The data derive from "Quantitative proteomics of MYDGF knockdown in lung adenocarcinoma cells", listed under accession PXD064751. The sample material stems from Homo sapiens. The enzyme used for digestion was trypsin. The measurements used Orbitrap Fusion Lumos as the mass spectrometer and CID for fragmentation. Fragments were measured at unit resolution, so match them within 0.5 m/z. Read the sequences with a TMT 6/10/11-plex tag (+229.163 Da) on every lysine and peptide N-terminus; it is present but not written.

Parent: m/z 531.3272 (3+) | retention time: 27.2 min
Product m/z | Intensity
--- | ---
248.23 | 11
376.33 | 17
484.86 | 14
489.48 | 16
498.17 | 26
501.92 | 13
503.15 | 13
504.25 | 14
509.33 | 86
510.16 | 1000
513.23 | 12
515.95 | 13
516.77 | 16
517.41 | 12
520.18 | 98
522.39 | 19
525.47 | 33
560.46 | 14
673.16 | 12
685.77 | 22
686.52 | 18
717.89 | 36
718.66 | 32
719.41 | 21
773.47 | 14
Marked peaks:
| m/z | ion |
|---|---|
| 525.47 | parent-H2O+++ |
First choice: SRLM(+15.99)GLEALK
Chance of being right: 0.90
Matched intensity: 2%
Cleavages seen: 0 of 9
Protein's organism: Homo sapiens